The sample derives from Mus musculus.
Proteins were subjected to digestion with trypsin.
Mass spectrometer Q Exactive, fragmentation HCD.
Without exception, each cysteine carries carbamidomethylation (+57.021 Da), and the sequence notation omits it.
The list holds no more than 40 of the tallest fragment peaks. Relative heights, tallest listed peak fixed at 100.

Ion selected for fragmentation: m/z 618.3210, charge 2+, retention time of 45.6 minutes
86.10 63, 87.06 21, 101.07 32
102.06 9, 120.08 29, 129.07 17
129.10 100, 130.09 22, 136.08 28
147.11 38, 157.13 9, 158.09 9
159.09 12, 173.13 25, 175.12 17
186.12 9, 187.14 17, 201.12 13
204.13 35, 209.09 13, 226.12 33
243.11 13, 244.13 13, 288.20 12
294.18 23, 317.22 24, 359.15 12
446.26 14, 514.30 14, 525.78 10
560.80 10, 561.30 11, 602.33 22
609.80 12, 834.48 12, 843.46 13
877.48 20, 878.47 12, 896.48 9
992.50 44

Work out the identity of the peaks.
147.11	y1
204.13	y2
317.22	y3
446.26	y4
877.48	y8
992.50	y9
560.80	y10^2
244.13	b2
359.15	b3
129.10	y1-H2O
130.09	y1-NH3
186.12	y2-H2O
226.12	b2-H2O
609.80	p-NH3^2
86.10	immonium L/I
87.06	immonium N
102.06	immonium E
120.08	immonium F
561.30	y10^2 M+1

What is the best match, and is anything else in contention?
DKDGNFLELGK
Estimated confidence: firm
Other candidates: nothing close

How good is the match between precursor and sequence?
+6.5 ppm, based on a calculated m/z of 618.3170.

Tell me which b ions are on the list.
b2 and b3.

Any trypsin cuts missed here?
Yes, 1: after K2.

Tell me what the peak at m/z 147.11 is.
The signal at m/z 147.11 corresponds to y1, namely the last residue (K), charge 1+.